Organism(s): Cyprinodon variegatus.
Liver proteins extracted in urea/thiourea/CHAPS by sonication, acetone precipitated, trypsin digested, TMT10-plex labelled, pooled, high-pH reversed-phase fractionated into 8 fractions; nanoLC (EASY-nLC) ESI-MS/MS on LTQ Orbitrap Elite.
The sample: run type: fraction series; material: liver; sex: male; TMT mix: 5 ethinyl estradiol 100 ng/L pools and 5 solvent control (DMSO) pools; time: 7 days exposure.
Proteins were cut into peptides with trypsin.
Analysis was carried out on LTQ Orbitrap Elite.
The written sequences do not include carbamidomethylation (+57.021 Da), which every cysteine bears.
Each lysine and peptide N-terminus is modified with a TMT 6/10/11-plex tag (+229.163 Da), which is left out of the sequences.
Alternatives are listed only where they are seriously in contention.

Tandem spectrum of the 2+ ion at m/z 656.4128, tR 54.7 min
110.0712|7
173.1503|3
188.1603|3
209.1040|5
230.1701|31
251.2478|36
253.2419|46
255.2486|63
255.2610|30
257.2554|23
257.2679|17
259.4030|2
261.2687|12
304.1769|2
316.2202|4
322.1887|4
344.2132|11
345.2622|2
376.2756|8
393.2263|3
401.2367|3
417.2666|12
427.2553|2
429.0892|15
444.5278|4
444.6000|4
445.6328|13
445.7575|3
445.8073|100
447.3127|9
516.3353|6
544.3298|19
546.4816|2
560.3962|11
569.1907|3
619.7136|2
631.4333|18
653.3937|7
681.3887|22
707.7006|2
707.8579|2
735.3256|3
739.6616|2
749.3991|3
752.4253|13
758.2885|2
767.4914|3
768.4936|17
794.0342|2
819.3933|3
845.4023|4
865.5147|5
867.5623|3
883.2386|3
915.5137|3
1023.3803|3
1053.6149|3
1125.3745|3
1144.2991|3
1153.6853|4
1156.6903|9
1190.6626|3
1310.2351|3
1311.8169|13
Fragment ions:
230.1701,tag ion
681.3887,b(4)+
544.3298,b(3)+
631.4333,y(4)+
768.4936,y(5)+
752.4253,b(5)+
1311.8169,parent+
417.2666,a(2)+
344.2132,b(1)+
560.3962,y(3)+
447.3127,y(2)+
376.2756,y(1)+
110.0712,immonium H
653.3937,a(4)+
516.3353,a(3)+
865.5147,b(6)+
316.2202,y(4)++
322.1887,internal-HAL
393.2263,internal-HALA
867.5623,y(6)+
Assignment: NTVHALAK
Certainty: high, 99%
Mass error: +2.6 ppm
Matched intensity: 33%
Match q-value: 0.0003
Neutral mass: 1310.811 Da